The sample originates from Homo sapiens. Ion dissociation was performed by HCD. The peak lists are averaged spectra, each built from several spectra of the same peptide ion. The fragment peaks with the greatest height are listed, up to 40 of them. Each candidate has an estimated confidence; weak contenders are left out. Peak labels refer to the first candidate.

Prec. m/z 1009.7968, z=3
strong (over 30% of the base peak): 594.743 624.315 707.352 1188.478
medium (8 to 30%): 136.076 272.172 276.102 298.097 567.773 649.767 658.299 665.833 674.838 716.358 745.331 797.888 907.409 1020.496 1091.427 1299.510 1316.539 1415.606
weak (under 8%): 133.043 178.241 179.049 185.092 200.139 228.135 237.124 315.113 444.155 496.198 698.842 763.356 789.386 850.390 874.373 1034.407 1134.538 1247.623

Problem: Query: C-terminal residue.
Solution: Arginine, i.e. R.

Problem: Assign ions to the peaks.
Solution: 133.043 [a1] | 136.076 [Y immonium] | 185.092 [int(SP)] | 200.139 [int(IN-28)] | 228.135 [int(IN)] | 272.172 [y2] | 298.097 [b2] | 315.113 [int(PGC(cam))] | 444.155 [int(PGC(cam)E)] | 496.198 [b4] | 567.773 [b11(2+)] | 594.743 [y10(2+)] | 624.315 [b12(2+)] | 649.767 [y11-18(2+)] | 658.299 [y5] | 665.833 [b13-18(2+)] | 674.838 [b13(2+)] | 716.358 [b14-18(2+)] | 745.331 [y6] | 763.356 [b7] | 797.888 [b15-18(2+)] | 850.390 [b8] | 874.373 [y7] | 907.409 [b9] | 1020.496 [b10] | 1034.407 [y8] | 1091.427 [y9] | 1134.538 [b11] | 1188.478 [y10] | 1247.623 [b12] | 1299.510 [y11-17] | 1316.539 [y11] | 1415.606 [y12]

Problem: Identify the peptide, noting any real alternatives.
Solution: C(cam)HPTPGLSGINLTTYVQPGC(cam)ESPC(cam)EPR
Match probability: 99%

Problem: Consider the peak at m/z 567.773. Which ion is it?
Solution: Peak at m/z 567.773, assigned b11(2+): the first 11 residues (CHPTPGLSGIN), charge 2+.

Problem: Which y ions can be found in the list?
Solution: y2, y5, y6, y7, y8, y9, y10, y11 and y12.

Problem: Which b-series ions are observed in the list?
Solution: b2, b4, b7, b8, b9, b10, b11, b12 and b13.

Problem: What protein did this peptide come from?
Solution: Keratin-associated protein 3-1 (KRTAP3-1, Q9BYR8), residues 71 to 97.